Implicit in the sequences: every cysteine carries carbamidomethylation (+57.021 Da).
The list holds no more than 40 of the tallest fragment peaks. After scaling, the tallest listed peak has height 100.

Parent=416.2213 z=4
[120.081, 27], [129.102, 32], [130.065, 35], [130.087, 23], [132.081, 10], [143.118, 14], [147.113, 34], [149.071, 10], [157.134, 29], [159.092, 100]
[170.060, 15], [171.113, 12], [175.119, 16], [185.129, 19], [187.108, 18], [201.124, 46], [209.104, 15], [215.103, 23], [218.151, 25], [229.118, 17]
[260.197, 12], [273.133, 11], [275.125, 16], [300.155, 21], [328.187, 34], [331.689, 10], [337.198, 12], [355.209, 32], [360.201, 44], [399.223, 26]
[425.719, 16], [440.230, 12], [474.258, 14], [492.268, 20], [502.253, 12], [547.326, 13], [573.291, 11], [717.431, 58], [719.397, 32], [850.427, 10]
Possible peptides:
* VDIAINWMGGLHHAK (0.99)
Calculated mass: 1660.8508 Da | Error: +3.2 ppm | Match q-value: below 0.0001 | Source protein: Histone deacetylase 1 (hda-1, O17695) | Taxon: Caenorhabditis elegans | Order taken from the database: V1-D2, I5-W7, G10-L11
Ion assignments: y1-H2O = 129.102; y1-NH3 = 130.087; internal GL-CO = 143.118; y1 = 147.113; internal IA-CO = 157.134; Imm-W = 159.092; internal GL = 171.113; internal IA = 185.129; a2 = 187.108; y2-NH3 = 201.124; internal HA = 209.104; b2 = 215.103; y2 = 218.151; internal DI = 229.118; internal HH = 275.125; internal DIA = 300.155; b3 = 328.187; y6²⁺ = 331.689; y3-H2O = 337.198; y3 = 355.209; y7²⁺ = 360.201; b4 = 399.223; y8²⁺ = 425.719; y4-H2O = 474.258; y4 = 492.268; y7 = 719.397

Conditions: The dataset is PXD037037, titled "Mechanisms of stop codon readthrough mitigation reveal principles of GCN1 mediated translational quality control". The study covers Caenorhabditis elegans and Homo sapiens. Protein digestion was performed with trypsin. Peptides were fragmented with HCD and the spectra were recorded on Q Exactive HF.